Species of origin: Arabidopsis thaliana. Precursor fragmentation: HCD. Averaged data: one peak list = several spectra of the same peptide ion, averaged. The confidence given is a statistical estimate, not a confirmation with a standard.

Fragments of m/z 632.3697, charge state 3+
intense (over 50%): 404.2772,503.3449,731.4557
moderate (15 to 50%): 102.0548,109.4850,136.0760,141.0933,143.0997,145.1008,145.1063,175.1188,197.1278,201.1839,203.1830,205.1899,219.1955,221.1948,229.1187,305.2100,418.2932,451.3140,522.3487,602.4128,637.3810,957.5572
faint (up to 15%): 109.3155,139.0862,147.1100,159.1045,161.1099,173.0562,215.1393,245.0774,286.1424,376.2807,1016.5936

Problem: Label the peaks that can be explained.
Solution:
* 451.3140 = y1 +K(itraq8)
* 522.3487 = y2 +A
* 637.3810 = y3 +D
* 404.2772 = b1 +(itraq8)-V
* 503.3449 = b2 +V
* 602.4128 = b3 +V
* 731.4557 = b4 +E
* 1016.5936 = b7 +LGD
* 376.2807 = a1
* 173.0562 = internal-GD
* 229.1187 = internal-VE
* 245.0774 = internal-DE
* 286.1424 = internal-LGD
* 102.0548 = imm(E)
* 305.2100 = tag ion

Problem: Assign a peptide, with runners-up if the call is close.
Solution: (itraq8)-VVVELGDEIDAK(itraq8)
Chance of being right: 99%

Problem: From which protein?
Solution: Trigger factor-like protein TIG, Chloroplastic (TIG, Q8S9L5), residues 232 to 243.